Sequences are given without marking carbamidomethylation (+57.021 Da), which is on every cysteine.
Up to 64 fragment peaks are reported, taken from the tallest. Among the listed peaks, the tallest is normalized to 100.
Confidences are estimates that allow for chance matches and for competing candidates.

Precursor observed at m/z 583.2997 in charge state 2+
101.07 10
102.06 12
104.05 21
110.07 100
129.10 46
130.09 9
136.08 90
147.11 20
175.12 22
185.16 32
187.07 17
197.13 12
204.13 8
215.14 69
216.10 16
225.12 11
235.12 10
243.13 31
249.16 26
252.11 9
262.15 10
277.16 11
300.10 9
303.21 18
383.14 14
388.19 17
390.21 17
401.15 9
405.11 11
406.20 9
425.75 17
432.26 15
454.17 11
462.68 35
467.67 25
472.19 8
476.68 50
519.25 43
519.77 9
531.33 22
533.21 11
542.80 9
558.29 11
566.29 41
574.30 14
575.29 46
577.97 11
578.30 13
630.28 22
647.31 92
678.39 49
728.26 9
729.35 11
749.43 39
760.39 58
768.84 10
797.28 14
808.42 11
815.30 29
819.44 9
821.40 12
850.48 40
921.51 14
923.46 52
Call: ELYLQEQSR
ID confidence: almost certain
Elemental formula: C50H80N14O18; Calculated monoisotopic mass: 1164.5775 Da; Matched intensity: 36%; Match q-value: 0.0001; Source protein: Phosphoinositide phospholipase C (Plcd1, G5DDB7); Measured neutral mass: 1164.585 Da
Annotated peaks: 101.07 [immonium Q], 102.06 [a1], 136.08 [immonium Y], 175.12 [y1], 215.14 [a2], 225.12 [b2-H2O], 243.13 [b2], 262.15 [y2], 388.19 [b3-H2O], 390.21 [y3], 406.20 [b3], 519.25 [y4], 630.28 [y5-NH3], 647.31 [y5], 760.39 [y6], 923.46 [y7]
Probable second peptide in the scan: EGMTAFVEKR, charge 2, m/z 584.30; its peaks: 187.07 [b2], 303.21 [y2], 432.26 [y3], 531.33 [y4], 678.39 [y5], 749.43 [y6], 850.48 [y7]

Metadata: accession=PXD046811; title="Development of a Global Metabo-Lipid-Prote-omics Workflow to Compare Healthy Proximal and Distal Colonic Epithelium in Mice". Taxon: Mus musculus. Conditions of this sample: genotype: wild type; health: healthy. The enzyme used for digestion was trypsin. For these measurements the instrument was Q Exactive HF-X and fragmentation was done by HCD.